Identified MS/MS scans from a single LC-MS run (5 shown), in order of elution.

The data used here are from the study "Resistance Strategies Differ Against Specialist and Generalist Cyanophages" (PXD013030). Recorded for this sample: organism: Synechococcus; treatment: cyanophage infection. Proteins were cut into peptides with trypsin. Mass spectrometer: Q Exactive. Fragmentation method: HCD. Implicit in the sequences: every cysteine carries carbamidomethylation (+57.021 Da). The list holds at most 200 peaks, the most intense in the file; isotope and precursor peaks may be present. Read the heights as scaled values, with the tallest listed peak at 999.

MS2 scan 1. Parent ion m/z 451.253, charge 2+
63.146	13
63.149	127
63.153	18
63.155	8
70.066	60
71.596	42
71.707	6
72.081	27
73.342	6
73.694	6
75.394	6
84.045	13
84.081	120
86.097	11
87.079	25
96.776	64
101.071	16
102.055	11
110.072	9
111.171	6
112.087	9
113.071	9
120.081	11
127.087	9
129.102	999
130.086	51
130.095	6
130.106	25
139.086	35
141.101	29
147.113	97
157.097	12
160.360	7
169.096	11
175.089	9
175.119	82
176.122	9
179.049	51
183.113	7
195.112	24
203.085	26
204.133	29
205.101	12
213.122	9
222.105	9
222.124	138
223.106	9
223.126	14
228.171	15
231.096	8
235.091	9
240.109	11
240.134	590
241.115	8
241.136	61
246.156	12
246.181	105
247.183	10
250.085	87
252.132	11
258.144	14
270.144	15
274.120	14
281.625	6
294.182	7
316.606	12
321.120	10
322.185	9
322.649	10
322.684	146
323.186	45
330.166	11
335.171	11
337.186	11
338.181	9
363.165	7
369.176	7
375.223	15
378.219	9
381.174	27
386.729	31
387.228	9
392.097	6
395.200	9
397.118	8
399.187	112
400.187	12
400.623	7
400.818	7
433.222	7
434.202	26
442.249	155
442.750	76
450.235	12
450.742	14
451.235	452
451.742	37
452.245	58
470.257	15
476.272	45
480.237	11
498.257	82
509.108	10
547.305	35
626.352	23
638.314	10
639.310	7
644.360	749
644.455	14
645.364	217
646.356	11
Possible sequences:
#1 EKPATEVK: firm, 99%
Matched intensity: 69% | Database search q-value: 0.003
Labelled peaks:
y1+ +K 147.113
y2+ +V 246.181
y3+ +E 375.223
y4+ +T 476.272
y5+ +A 547.305
y6+ +P 644.360
y6++ 322.684
y7++ +K 386.729
b2+ +EK 258.144
y1-H2O+ 129.102
y1-NH3+ 130.086
y2-H2O+ 228.171
y6-H2O+ 626.352
y7-NH3++ 378.219
b2-H2O+ 240.134
b3-H2O+ 337.186
b6-H2O+ 638.314
a1+ 102.055
parent-H2O++ 442.249
internal PA-CO 141.101
internal PA 169.096
internal TE 231.096
internal PAT-H2O 252.132
internal PAT 270.144
internal TEV 330.166
internal PATE 399.187
internal PATEV 498.257
immonium P 70.066
immonium V 72.081
immonium E-H2O 84.045
immonium K-NH3 84.081
y1-H2O+ M+1 130.106
b2-H2O+ M+1 241.136
y2+ M+1 247.183
y6++ M+1 323.186
y7++ M+1 387.228
internal PATE M+1 400.187
parent-H2O++ M+1 442.750
y6+ M+1 645.364

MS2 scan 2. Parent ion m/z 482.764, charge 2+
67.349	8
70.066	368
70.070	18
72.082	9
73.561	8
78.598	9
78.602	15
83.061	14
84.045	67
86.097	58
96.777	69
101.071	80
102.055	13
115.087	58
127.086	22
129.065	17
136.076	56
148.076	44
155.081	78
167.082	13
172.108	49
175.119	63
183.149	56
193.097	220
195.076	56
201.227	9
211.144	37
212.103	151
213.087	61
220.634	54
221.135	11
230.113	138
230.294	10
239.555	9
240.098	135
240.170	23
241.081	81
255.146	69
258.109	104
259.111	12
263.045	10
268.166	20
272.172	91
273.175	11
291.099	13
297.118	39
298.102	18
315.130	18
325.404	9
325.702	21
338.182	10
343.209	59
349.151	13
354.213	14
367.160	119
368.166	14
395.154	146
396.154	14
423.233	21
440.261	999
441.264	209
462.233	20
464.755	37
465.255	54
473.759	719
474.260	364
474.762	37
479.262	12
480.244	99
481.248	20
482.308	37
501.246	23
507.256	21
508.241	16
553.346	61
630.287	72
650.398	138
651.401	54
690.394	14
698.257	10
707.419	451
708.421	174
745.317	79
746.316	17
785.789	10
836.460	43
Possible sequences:
#1 QEGPLPAPR: firm, 99%
Matched intensity: 76% | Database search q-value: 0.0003
Labelled peaks:
y1+ +R 175.119
y2+ +P 272.172
y3+ +A 343.209
y4+ +P 440.261
y4++ 220.634
y5+ +L 553.346
y6+ +P 650.398
y6++ 325.702
y7+ +G 707.419
y7++ 354.213
y8+ +E 836.460
b2+ +QE 258.109
b3+ +G 315.130
y2-NH3+ 255.146
y4-NH3+ 423.233
y7-NH3+ 690.394
b2-H2O+ 240.098
b2-NH3+ 241.081
b3-H2O+ 297.118
b3-NH3+ 298.102
b4-NH3+ 395.154
b5-H2O+ 507.256
b5-NH3+ 508.241
a1+ 101.071
a2+ 230.113
parent-H2O++ 473.759
internal GP-CO 127.086
internal GP 155.081
internal PL-CO 183.149
internal PL 211.144
internal GPL 268.166
immonium P 70.066
immonium E-H2O 84.045
immonium L/I 86.097
immonium E 102.055
y4++ M+1 221.135
b2+ M+1 259.111
y2+ M+1 273.175
b4-NH3+ M+1 396.154
y4+ M+1 441.264
parent-H2O++ M+1 474.260
parent-H2O++ M+2 474.762
y6+ M+1 651.401
y7+ M+1 708.421

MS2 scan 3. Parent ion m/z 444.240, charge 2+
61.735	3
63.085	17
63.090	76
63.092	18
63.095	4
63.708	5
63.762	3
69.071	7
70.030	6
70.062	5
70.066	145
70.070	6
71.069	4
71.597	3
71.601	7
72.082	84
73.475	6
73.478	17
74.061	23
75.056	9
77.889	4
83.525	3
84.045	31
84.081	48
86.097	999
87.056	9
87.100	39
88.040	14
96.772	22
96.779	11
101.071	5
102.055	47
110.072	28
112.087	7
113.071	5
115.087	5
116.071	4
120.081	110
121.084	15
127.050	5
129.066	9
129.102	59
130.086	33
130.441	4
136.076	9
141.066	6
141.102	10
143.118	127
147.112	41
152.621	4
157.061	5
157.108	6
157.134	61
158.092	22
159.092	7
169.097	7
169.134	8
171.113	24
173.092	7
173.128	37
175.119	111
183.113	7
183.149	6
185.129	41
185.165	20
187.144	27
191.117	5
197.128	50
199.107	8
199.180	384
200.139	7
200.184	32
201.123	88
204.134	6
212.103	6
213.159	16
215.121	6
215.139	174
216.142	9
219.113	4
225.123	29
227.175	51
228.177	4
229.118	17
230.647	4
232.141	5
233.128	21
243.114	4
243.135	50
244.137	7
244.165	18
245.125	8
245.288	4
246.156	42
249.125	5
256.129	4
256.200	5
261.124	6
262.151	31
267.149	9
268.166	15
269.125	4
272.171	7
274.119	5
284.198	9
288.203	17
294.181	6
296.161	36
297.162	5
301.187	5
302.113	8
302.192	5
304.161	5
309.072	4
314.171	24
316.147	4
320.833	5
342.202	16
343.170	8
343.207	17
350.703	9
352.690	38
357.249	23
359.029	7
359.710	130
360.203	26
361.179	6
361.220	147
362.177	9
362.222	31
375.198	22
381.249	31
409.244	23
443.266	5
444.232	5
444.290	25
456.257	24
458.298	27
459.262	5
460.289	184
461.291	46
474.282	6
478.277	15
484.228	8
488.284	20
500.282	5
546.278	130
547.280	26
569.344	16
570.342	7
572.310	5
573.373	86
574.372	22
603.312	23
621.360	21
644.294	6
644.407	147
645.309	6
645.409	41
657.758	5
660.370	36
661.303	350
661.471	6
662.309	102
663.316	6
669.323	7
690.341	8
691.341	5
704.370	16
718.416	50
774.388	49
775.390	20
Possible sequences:
#1 LIDWNAR: firm, 99%
Matched intensity: 43% | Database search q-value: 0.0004
Labelled peaks:
y1+ +R 175.119
y2+ +A 246.156
y3+ +N 360.203
y4+ +W 546.278
y5+ +D 661.303
y6+ +I 774.388
b2+ +LI 227.175
b3+ +D 342.202
y1-H2O+ 157.108
y1-NH3+ 158.092
y3-NH3+ 343.170
a2+ 199.180
internal ID-CO 201.123
internal ID 229.118
internal DW-CO 274.119
internal DW 302.113
immonium L/I 86.097
immonium N 87.056
immonium D 88.040
immonium R-NH3 112.087
immonium W 159.092
immonium L/I M+1 87.100
a2+ M+1 200.184
b2+ M+1 228.177
y4+ M+1 547.280
y5+ M+1 662.309
y5+ M+2 663.316
y6+ M+1 775.390
Likely co-fragmented peptide: ELALVVSR, charge 2, m/z 443.77; its peaks: b2+ 243.135, y2+ 262.151, b3+ 314.171, y3+ 361.220, y4+ 460.289, y5+ 573.373, y6+ 644.407

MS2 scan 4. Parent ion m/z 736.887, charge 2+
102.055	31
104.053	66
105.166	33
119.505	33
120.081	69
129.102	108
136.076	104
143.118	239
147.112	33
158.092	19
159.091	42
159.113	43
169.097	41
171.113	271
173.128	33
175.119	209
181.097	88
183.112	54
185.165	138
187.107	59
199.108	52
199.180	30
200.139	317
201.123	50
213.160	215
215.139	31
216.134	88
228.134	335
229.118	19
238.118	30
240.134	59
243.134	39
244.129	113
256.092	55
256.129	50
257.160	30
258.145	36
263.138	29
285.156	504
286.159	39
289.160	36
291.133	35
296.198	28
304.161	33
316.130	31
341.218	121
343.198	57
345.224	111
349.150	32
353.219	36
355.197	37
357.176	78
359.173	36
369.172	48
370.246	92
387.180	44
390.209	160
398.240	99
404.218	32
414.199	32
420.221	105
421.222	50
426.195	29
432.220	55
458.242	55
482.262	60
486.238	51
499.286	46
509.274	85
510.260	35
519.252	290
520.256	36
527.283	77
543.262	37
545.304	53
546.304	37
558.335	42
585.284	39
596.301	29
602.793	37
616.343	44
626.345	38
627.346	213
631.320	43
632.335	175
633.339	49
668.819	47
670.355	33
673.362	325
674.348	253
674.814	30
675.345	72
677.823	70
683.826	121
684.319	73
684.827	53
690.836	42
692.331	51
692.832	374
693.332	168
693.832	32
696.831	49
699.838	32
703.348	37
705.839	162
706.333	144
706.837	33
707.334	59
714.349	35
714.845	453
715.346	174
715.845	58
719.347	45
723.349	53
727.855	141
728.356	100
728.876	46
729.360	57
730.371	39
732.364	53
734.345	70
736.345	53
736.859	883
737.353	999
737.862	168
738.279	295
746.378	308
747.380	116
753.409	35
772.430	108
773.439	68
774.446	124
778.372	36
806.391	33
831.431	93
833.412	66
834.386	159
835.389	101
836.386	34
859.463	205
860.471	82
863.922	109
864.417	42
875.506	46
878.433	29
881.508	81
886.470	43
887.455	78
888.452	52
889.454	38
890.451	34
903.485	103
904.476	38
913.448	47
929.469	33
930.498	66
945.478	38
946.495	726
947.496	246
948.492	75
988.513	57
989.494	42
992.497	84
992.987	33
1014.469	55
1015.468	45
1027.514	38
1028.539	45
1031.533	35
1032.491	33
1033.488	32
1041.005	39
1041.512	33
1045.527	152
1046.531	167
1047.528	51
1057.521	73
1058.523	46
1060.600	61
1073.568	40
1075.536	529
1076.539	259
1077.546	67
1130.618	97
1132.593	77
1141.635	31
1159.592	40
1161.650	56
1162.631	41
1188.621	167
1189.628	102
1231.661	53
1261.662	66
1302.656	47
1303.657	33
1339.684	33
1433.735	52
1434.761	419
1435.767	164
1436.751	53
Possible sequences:
#1 GLNLESLNIETNR: firm, 99%
Matched intensity: 30% | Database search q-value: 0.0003
Labelled peaks:
y1+ +R 175.119
y2+ +N 289.160
y3+ +T 390.209
y4+ +E 519.252
y5+ +I 632.335
y6+ +N 746.378
y7+ +L 859.463
y8+ +S 946.495
y9+ +E 1075.536
y10+ +L 1188.621
y11+ +N 1302.656
b2+ +GL 171.113
b3+ +N 285.156
b4+ +L 398.240
b5+ +E 527.283
y1-NH3+ 158.092
y8-NH3+ 929.469
y9-H2O+ 1057.521
b5-H2O+ 509.274
b5-NH3+ 510.260
b6-H2O+ 596.301
a2+ 143.118
a3+ 257.160
a4+ 370.246
a5+ 499.286
internal LNL 341.218
internal NLE 357.176
immonium E 102.055
b3+ M+1 286.159
y4+ M+1 520.256
y5+ M+1 633.339
y6+ M+1 747.380
y7+ M+1 860.471
y8+ M+1 947.496
y8+ M+2 948.492
y9-H2O+ M+1 1058.523
y9+ M+1 1076.539
y9+ M+2 1077.546
y10+ M+1 1189.628
y11+ M+1 1303.657

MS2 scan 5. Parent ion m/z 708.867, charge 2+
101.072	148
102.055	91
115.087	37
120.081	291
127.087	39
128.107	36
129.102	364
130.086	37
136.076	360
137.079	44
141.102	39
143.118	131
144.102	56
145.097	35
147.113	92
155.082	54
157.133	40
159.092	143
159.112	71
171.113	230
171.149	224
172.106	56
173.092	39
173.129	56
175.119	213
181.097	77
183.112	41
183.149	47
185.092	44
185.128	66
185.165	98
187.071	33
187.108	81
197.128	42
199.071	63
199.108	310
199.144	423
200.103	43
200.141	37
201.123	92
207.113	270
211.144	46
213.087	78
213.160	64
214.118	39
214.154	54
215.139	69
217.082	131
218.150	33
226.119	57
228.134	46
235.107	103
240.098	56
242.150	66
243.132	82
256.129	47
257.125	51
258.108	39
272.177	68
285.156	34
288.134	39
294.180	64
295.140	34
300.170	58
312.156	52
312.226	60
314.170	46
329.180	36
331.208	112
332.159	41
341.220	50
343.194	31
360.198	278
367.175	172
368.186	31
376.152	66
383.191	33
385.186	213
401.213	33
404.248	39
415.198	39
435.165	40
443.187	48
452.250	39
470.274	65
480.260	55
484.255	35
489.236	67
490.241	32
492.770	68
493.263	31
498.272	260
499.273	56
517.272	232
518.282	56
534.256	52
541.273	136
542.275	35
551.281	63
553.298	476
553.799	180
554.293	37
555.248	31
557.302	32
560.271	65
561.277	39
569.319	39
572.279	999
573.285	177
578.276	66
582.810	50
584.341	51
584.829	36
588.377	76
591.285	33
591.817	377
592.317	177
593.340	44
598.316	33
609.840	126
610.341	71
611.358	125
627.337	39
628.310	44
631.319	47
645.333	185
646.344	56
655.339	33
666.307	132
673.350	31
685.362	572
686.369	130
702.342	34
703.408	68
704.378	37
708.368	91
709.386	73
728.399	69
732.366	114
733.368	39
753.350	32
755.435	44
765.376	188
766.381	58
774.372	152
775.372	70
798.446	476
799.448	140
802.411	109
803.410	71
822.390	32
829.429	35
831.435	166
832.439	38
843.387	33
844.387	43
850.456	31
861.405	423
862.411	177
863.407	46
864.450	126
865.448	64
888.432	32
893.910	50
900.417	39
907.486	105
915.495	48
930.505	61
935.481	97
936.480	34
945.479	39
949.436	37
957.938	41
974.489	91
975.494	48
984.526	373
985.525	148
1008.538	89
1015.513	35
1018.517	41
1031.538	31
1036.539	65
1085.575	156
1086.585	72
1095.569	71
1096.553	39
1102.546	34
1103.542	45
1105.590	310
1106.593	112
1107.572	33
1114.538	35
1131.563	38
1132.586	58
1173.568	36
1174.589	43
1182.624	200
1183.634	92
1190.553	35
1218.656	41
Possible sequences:
#1 AYPTWLLPDGQR: firm, 99%
Matched intensity: 36% | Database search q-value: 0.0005
Labelled peaks:
y1+ +R 175.119
y3+ +GQ 360.198
y5+ +PD 572.279
y6+ +L 685.362
y7+ +L 798.446
y8+ +W 984.526
y8++ 492.770
y9+ +T 1085.575
y10+ +P 1182.624
y10++ 591.817
y11++ +Y 673.350
b2+ +AY 235.107
b3+ +P 332.159
b6+ +TWL 732.366
y5-NH3+ 555.248
y8-NH3++ 484.255
y10-H2O++ 582.810
b4-H2O+ 415.198
b10-H2O+ 1096.553
a2+ 207.113
a6+ 704.378
internal PTW-H2O 367.175
internal LPDG 383.191
internal PTW 385.186
internal PTWL 498.272
internal PTWLL 611.358
immonium Q 101.072
immonium Y 136.076
immonium W 159.092
immonium Y M+1 137.079
internal PTWL M+1 499.273
y5+ M+1 573.285
y10++ M+1 592.317
y6+ M+1 686.369
b6+ M+1 733.368
y7+ M+1 799.448
y8+ M+1 985.525
y9+ M+1 1086.585
y10+ M+1 1183.634